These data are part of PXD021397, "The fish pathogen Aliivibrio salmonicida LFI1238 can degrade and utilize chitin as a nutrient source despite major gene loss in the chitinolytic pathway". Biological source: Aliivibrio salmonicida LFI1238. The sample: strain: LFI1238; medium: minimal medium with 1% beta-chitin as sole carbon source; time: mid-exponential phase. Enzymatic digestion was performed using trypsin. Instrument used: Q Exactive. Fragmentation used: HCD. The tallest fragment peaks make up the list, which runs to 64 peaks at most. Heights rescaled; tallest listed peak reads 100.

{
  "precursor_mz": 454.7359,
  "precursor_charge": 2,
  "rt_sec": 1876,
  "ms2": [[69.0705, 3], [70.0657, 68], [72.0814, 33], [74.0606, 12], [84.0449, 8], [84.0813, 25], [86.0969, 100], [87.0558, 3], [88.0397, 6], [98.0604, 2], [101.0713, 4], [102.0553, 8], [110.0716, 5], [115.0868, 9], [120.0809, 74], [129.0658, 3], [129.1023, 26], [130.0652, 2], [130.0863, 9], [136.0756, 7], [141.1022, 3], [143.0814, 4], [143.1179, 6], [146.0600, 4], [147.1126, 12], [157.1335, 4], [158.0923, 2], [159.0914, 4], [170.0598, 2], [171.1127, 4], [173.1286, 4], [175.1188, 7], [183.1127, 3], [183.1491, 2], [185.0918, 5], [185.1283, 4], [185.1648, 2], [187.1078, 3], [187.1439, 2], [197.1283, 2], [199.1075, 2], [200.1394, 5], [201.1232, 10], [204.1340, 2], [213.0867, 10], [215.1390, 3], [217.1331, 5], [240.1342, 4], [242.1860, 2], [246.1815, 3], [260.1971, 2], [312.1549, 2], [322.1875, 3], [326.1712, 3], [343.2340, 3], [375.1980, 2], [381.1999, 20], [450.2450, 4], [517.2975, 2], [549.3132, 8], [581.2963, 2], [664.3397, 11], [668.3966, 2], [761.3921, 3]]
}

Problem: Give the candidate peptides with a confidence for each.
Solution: FPDVQFR (99%)

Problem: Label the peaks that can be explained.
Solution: 175.1188 y(1); 322.1875 y(2); 450.2450 y(3); 549.3132 y(4); 664.3397 y(5); 761.3921 y(6); 381.1999 y(6)++; 158.0923 y(1)-NH3; 217.1331 a(2); 312.1549 internal-PDV; 70.0657 imm. P; 72.0814 imm. V; 84.0449 imm. Q-NH3; 88.0397 imm. D; 101.0713 imm. Q; 120.0809 imm. F

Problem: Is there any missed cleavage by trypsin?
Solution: The peptide contains none.

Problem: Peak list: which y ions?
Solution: y1, y2, y3, y4, y5 and y6.

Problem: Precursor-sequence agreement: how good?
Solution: Theory gives m/z 454.7349; the error is then +2.2 ppm.